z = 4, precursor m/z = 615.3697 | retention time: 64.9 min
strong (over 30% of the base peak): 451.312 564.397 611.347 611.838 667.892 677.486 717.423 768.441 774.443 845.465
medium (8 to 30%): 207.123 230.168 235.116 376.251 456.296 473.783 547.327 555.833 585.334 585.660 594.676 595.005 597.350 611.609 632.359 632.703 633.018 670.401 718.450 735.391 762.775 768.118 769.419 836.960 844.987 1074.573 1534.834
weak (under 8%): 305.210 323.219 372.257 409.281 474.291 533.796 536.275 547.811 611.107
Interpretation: [+304.2071]-RVLSGEFQIVNPHLLK[+304.2071] 0.99
Molecular formula: C101[13C]14H190N26[15N]4O28
Monoisotopic mass: 2457.4717 Da
Precursor mass error: -8.9 ppm
Share of listed intensity explained: 50%
Bond coverage: 9 of 15
Precursor neutral mass: 2457.450 Da
Annotated peaks: y1 +K[+304.2071] 451.31 | y2 +L 564.40 | y3 +L 677.49 | y5(2+) +PH 456.30 | b6(2+) 473.78 | b7(2+) +F 547.33 | b8(2+) +Q 611.35 | b9(2+) +I 667.89 | b10(2+) +V 717.42 | b11(2+) +N 774.44 | b13(3+) +PH 594.68 | b14(3+) +L 632.36 | parent-17(4+) 611.11 | int. PH-28 207.12 | int. PH 235.12 | intact tag 305.21 | b13(3+) 13C 595.01

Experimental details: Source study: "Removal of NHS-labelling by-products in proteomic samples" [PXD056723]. Species listed for the study: Homo sapiens and Bos taurus. Experimental condition: strain: Expi293; material: cell line tryptic peptides; treatment: Tris quench. Cleaved with trypsin. Instrument: Orbitrap Ascend (fragmentation by HCD).